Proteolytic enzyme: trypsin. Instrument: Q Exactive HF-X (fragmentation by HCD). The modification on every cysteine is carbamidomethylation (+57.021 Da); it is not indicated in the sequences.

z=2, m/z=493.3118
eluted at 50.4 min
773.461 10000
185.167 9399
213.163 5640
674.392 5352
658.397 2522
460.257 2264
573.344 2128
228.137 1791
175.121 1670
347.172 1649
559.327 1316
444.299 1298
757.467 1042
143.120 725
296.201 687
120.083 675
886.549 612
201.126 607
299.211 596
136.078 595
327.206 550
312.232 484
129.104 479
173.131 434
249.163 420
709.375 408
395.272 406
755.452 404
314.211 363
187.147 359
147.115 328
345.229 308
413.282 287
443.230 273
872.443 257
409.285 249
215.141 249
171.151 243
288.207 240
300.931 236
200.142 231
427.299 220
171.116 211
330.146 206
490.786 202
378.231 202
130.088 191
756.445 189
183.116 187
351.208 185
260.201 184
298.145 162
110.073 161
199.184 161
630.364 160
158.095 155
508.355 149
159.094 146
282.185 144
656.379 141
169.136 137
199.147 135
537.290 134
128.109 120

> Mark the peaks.
y1 175.121, y3 347.172, y4 460.257, y5 573.344, y6 674.392, y7 773.461, y8 886.549, b2 213.163, b3 312.232, b4 413.282, y1-NH3 158.095, y3-NH3 330.146, y4-NH3 443.230, y6-H2O 656.379, y7-H2O 755.452, y7-H2O++ 378.231, b4-H2O 395.272, b5-H2O 508.355, a2 185.167, int. LG-CO 143.120, int. LG 171.116, int. VT-CO 173.131, int. VT-H2O 183.116, int. TL-CO 187.147, int. VT 201.126, int. TL 215.141, int. IVT-H2O 296.201, int. IVT 314.211, int. IVTL 427.299

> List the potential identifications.
VIVTLLGDR (99%)
Probable second peptide in the scan: GGLVVDVGIR/2 at m/z 492.80, with b3 228.137, y2 288.207, b4 327.206, y3 345.229, y4 444.299, y5 559.327, y6 658.397, y7 757.467